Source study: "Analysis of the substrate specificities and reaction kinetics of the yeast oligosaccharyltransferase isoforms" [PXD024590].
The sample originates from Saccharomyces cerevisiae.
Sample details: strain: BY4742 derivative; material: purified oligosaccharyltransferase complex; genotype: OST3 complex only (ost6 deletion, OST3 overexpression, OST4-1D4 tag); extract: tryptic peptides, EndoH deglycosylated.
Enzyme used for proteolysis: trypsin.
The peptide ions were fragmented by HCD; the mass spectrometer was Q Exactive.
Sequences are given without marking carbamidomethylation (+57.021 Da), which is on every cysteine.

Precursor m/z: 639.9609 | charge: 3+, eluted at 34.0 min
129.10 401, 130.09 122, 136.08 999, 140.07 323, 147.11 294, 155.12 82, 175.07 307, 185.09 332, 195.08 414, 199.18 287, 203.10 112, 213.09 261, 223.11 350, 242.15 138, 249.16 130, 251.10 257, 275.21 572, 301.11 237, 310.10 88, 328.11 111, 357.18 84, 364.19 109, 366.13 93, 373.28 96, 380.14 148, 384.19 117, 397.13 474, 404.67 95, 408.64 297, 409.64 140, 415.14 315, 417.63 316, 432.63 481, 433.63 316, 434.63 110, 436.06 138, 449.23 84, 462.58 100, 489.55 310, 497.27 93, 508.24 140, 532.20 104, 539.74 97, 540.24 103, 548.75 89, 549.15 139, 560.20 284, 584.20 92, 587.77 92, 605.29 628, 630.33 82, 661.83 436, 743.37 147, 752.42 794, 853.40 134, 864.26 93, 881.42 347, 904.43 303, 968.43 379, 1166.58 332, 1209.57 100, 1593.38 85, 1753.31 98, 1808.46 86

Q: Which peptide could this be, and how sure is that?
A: ETDSYLLQDM[Oxidation]NTTDKK
How sure: 99%

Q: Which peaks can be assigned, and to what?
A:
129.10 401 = y1-H2O, 130.09 122 = y1-NH3, 136.08 999 = imm(Y), 140.07 323 = n/a, 147.11 294 = y1, 155.12 82 = n/a, 175.07 307 = n/a, 185.09 332 = n/a, 195.08 414 = n/a, 199.18 287 = n/a, 203.10 112 = a2, 213.09 261 = b2-H2O, 223.11 350 = n/a, 242.15 138 = n/a, 249.16 130 = n/a, 251.10 257 = n/a, 275.21 572 = y2, 301.11 237 = n/a, 310.10 88 = n/a, 328.11 111 = b3-H2O, 357.18 84 = internal-LQD, 364.19 109 = internal-SYL, 366.13 93 = internal-DSY, 373.28 96 = n/a, 380.14 148 = n/a, 384.19 117 = n/a, 397.13 474 = n/a, 404.67 95 = n/a, 408.64 297 = n/a, 409.64 140 = n/a, 415.14 315 = b4-H2O, 417.63 316 = n/a, 432.63 481 = n/a, 433.63 316 = n/a, 434.63 110 = n/a, 436.06 138 = n/a, 449.23 84 = n/a, 462.58 100 = n/a, 489.55 310 = n/a, 497.27 93 = n/a, 508.24 140 = n/a, 532.20 104 = n/a, 539.74 97 = y9-H2O++, 540.24 103 = y9-NH3++, 548.75 89 = y9++, 549.15 139 = n/a, 560.20 284 = n/a, 584.20 92 = n/a, 587.77 92 = n/a, 605.29 628 = y10++, 630.33 82 = n/a, 661.83 436 = y11++, 743.37 147 = y12++, 752.42 794 = n/a, 853.40 134 = y7, 864.26 93 = n/a, 881.42 347 = n/a, 904.43 303 = y8-CH4SO, 968.43 379 = y8, 1166.58 332 = n/a, 1209.57 100 = y10, 1593.38 85 = n/a, 1753.31 98 = n/a, 1808.46 86 = n/a

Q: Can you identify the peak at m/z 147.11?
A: Peak at m/z 147.11, assigned y1: the last residue (K), charge 1+.